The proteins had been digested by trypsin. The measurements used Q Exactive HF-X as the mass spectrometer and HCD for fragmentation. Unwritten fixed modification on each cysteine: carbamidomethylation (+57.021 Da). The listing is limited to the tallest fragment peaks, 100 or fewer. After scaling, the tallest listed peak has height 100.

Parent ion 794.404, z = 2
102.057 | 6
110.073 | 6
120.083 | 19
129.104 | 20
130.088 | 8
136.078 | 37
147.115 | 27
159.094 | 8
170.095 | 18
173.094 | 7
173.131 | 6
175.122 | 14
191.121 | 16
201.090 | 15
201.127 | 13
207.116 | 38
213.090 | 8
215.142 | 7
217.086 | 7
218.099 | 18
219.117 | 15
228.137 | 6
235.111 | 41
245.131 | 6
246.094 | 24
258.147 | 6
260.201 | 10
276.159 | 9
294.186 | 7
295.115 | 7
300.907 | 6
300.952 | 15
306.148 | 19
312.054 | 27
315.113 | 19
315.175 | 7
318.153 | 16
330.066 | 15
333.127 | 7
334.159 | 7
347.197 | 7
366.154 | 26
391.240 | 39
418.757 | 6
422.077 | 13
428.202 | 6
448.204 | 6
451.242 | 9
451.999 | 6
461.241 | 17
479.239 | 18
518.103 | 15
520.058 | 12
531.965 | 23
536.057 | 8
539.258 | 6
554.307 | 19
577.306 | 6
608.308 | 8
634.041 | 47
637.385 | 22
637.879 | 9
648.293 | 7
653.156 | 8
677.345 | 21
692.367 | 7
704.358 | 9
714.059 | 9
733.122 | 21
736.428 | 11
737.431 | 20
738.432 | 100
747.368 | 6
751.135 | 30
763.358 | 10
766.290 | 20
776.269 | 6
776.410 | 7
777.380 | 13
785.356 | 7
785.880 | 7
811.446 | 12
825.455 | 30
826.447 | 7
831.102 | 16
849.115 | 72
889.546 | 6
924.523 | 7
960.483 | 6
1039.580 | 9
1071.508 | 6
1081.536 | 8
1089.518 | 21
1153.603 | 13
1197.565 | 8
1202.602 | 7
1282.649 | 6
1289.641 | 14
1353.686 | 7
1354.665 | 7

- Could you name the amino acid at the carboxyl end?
  Lysine, symbol K.

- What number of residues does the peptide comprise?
  13 residues.

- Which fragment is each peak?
  147.115 = y1+ +K; 294.186 = y2+ +F; 391.240 = y3+ +P; 554.307 = y4+ +Y; 811.446 = y6+ +EK; 924.523 = y7+ +I; 1153.603 = y9+ +ND; 577.306 = y9++; 1282.649 = y10+ +E; 1353.686 = y11+ +A; 677.345 = y11++; 235.111 = b2+ +AY; 306.148 = b3+ +A; 1197.565 = b10+; 129.104 = y1-H2O+; 130.088 = y1-NH3+; 207.116 = a2+; 785.880 = parent-NH3++; 102.057 = imm(E); 120.083 = imm(F); 136.078 = imm(Y)

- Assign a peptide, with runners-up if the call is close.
  1. AYAENDIEKYPFK, 0.99